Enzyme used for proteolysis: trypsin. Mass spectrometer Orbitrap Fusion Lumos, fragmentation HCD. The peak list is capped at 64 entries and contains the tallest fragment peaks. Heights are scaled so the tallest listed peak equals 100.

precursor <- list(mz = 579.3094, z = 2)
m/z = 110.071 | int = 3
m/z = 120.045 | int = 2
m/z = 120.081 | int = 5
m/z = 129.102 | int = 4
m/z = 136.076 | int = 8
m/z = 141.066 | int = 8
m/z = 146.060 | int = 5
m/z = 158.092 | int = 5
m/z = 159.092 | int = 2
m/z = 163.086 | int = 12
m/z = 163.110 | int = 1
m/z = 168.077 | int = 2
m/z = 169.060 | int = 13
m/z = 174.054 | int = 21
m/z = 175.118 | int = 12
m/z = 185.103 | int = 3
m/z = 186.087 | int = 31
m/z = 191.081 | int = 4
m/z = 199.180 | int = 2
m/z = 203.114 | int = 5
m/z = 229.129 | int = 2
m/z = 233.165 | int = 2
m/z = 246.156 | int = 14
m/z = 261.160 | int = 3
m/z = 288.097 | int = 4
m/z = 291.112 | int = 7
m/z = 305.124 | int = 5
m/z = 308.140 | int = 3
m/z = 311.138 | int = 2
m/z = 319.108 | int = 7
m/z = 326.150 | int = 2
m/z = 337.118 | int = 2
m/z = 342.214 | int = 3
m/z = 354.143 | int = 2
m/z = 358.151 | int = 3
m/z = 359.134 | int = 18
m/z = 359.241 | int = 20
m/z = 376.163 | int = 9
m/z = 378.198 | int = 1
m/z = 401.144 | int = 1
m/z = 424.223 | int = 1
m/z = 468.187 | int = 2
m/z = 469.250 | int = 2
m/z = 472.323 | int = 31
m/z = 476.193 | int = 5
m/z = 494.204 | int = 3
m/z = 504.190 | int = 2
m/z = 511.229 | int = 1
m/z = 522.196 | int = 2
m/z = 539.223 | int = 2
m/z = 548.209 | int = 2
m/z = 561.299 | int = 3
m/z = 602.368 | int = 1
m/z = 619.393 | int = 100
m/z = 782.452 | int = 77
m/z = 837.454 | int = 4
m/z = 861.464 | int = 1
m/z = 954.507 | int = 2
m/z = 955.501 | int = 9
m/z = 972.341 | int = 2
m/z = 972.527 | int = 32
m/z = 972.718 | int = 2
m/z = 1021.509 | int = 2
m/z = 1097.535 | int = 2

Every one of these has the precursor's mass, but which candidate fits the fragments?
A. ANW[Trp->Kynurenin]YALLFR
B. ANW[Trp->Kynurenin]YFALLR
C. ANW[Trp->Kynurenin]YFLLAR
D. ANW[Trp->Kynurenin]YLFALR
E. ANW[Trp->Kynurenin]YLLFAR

ANW[Trp->Kynurenin]YFLLAR, labeled C. Totals of matched b and y ions: 7 for A, 8 for B, 10 for C, 8 for D and 8 for E.

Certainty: 90%
Assigned peaks: 120.08 -> Imm-F; 136.08 -> Imm-Y; 158.09 -> a2; 159.09 -> Imm-W; 168.08 -> b2-18; 169.06 -> b2-17; 175.12 -> y1; 186.09 -> b2; 229.13 -> y2-17; 233.17 -> int. FL-28; 246.16 -> y2; 261.16 -> int. FL; 305.12 -> int. NW[Trp->Kynurenin]; 311.14 -> int. YF; 326.15 -> int. W[Trp->Kynurenin]Y-28; 342.21 -> y3-17; 354.14 -> int. W[Trp->Kynurenin]Y; 358.15 -> b3-18; 359.13 -> b3-17; 359.24 -> y3; 376.16 -> b3; 424.22 -> int. YFL; 468.19 -> int. NW[Trp->Kynurenin]Y; 472.32 -> y4; 511.23 -> a4; 522.20 -> b4-17; 539.22 -> b4; 602.37 -> y5-17; 619.39 -> y5; 782.45 -> y6; 955.50 -> y7-17; 972.53 -> y7